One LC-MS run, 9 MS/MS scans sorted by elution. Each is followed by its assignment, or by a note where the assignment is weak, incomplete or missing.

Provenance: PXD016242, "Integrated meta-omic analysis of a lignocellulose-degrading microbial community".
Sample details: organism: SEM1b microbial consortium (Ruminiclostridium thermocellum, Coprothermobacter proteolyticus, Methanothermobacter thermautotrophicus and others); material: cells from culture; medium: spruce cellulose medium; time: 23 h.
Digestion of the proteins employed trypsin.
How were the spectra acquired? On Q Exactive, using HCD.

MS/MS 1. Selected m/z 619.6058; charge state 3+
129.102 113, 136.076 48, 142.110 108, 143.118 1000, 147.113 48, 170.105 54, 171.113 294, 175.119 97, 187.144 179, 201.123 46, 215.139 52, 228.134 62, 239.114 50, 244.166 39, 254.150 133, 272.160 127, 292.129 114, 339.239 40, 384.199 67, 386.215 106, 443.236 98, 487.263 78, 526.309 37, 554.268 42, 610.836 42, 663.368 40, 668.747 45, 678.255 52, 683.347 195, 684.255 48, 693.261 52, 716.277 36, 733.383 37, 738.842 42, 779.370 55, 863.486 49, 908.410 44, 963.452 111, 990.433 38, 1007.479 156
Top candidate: unknown

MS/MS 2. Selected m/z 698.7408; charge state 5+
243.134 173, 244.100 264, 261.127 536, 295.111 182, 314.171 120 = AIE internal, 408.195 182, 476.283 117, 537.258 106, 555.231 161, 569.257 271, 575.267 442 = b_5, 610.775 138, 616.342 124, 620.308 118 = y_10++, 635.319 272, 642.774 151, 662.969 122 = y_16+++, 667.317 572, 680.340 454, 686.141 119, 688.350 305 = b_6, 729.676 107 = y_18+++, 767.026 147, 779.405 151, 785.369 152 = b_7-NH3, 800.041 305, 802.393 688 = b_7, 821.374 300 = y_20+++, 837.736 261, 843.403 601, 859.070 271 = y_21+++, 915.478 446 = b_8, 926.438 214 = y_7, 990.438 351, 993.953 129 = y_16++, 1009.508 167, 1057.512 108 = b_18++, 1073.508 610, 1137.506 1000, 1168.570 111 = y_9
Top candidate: KSTEEINILM[+15.9949]QSIHEESQHAIESM[+31.9898]EIMRK
Probability correct: 20%
Close rivals: KSTEEINILM[+15.9949]QSIHEESQHAIESMEIM[+31.9898]RK 15%
The doubt is over which residue is modified.

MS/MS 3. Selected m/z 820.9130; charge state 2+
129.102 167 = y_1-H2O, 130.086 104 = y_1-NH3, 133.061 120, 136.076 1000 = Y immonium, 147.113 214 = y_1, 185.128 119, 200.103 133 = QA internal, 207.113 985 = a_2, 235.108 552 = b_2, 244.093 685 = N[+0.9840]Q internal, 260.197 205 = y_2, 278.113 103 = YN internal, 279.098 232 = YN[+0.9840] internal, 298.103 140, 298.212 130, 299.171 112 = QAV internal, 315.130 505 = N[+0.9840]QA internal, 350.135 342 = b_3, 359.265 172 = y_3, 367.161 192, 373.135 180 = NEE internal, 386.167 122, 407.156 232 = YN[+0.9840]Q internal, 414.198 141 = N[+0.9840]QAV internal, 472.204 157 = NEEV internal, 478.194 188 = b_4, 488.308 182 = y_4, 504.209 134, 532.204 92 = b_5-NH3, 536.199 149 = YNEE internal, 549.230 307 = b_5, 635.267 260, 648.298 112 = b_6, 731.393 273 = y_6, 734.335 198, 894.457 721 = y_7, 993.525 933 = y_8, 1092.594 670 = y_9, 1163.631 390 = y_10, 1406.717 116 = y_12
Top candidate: AYN[+0.9840]QAVVYNEEVIK
Probability correct: 98%
Close rivals: -
Modifications: deamidation on N3
Error: +1.3 ppm
From protein: Extracellular solute-binding protein family 1 (Cst_c04690, L7VLV4)

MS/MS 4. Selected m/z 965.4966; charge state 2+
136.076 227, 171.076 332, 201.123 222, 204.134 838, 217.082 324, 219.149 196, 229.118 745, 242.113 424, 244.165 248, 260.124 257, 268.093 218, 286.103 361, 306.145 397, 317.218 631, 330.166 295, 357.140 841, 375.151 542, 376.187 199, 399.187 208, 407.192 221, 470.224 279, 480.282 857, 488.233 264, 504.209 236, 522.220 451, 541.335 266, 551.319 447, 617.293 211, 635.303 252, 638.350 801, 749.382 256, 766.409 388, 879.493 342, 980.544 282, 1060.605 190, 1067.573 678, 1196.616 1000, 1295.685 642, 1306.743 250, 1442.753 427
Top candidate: no peptide assigned

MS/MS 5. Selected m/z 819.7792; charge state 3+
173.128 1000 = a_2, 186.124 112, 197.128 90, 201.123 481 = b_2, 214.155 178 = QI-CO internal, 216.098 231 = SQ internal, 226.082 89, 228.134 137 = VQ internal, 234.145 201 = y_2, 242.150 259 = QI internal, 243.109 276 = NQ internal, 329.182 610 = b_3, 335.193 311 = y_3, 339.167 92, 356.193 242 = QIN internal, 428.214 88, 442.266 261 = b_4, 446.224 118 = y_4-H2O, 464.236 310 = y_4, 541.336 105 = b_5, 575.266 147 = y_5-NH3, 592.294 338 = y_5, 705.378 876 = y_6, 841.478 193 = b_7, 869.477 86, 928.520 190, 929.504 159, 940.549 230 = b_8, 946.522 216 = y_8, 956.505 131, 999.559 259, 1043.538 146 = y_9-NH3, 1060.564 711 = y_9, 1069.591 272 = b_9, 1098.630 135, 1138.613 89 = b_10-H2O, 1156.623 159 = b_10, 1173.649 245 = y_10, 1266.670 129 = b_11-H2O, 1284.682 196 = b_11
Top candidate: TVQIVK[+57.0215]DVESQINQILQETSK
Probability correct: 65%
Close rivals: TVQIVKD[+57.0215]VESQINQILQETSK 10%
The doubt is over which residue is modified.

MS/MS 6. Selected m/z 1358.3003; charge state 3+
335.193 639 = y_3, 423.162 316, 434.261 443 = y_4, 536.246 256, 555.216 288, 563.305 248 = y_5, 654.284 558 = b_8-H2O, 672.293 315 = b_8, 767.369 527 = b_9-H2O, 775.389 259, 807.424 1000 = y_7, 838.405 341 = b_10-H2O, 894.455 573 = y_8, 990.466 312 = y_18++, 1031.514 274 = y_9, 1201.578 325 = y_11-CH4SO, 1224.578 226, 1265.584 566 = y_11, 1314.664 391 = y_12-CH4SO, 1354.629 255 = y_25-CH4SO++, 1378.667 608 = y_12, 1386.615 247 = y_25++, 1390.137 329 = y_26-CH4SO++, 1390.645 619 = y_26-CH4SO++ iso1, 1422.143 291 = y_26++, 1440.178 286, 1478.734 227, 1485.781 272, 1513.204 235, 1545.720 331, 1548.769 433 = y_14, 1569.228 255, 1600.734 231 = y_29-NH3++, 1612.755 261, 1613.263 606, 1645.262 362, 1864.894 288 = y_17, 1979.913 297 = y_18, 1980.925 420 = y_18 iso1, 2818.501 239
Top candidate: VDQGGGGTIAQFVANM[+31.9898]GMDVIDC[+57.0215]GVAVLSM[+15.9949]HSPFEVTSK
Probability correct: 20%
Close rivals: VDQGGGGTIAQFVANMGM[+31.9898]DVIDC[+57.0215]GVAVLSM[+15.9949]HSPFEVTSK 15%
The doubt is over which residue is modified.

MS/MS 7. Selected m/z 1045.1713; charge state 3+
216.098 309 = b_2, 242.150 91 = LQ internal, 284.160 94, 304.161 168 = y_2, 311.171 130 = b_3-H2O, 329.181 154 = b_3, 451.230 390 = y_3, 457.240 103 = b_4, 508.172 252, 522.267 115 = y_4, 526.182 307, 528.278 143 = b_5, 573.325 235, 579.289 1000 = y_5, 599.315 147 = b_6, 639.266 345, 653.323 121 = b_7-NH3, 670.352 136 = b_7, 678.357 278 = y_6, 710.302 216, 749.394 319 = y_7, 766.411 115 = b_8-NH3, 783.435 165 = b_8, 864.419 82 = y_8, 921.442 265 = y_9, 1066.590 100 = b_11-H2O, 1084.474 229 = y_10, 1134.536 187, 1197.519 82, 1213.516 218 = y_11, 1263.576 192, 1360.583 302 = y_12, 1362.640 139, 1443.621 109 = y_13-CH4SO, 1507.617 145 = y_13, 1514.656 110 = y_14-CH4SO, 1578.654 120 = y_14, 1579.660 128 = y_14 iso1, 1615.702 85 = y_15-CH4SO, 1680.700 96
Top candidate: NTLQAAALSTILEQTAM[+15.9949]FEM[+31.9898]GDAVGAFER
Probability correct: 90%
Close rivals: -
Modifications: oxidation on M17 and dioxidation on M20
Error: +5.6 ppm
From protein: Methyl-coenzyme M reductase I subunit beta (mcrB, O27236)

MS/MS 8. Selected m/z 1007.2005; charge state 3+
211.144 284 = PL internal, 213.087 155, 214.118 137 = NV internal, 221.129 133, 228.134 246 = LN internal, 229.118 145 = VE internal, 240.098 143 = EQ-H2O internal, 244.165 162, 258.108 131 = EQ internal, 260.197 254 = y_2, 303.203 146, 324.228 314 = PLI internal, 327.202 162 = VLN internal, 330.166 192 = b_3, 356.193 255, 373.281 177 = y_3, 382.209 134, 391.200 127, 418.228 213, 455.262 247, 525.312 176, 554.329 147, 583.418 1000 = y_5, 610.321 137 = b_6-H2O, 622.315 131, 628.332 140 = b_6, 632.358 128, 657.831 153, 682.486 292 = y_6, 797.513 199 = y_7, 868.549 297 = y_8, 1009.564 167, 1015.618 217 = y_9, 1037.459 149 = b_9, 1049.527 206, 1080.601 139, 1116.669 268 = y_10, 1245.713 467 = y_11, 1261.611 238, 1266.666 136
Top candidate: TVEQGLFDM[+15.9949]PTVLNNVETFAN[+0.9840]VPLIIK
Probability correct: 90%
Close rivals: -
Modifications: oxidation on M9 and deamidation on N21
Error: +5.7 ppm
From protein: NADH dehydrogenase (Quinone) (Cthe_0429, A3DCI8)

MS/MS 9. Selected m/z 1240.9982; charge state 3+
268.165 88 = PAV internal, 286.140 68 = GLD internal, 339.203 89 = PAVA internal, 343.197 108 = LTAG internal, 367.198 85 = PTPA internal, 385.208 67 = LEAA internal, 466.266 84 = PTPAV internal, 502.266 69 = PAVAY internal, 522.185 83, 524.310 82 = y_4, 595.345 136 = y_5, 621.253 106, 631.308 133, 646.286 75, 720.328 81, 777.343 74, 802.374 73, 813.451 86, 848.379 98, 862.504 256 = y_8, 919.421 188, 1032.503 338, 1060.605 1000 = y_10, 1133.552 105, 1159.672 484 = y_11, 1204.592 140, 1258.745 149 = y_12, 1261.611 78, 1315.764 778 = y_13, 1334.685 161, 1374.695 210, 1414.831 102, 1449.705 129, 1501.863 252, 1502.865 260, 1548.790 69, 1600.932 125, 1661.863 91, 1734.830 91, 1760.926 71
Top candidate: KSGDMLEAALTAGIC[+57.0215]STGLDVISLGVVPTPAVAYLTK as its M+2 isotope
Probability correct: 60%
Close rivals: -